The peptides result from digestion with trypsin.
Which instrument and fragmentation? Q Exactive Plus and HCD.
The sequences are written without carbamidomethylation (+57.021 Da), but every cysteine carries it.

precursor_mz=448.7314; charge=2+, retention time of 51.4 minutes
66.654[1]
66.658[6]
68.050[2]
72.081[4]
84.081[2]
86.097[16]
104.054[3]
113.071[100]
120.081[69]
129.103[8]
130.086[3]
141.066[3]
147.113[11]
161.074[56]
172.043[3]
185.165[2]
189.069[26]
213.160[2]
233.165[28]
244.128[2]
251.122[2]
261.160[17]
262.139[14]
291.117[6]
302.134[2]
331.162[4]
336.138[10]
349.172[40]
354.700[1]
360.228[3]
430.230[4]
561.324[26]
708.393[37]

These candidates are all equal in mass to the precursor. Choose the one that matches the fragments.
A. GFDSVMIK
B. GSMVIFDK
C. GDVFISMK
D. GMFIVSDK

Answer: D, GMFIVSDK.

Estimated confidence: 99%
Fragment annotation: immonium F = 120.081, a2 = 161.074, y3 = 349.172, y6 = 708.393, FI-CO internal = 233.165, b2 = 189.069, y5 = 561.324, FI internal = 261.160, immonium L/I = 86.097, y2 = 262.139, y1 = 147.113, b3 = 336.138, y1-H2O = 129.103, immonium V = 72.081, y3-H2O = 331.162, y4-H2O = 430.230, y1-NH3 = 130.086, immonium M = 104.054, FIV internal = 360.228, immonium K-NH3 = 84.081, y2-H2O = 244.128, IV internal = 213.160, IV-CO internal = 185.165, VSD internal = 302.134, y6 2+ = 354.700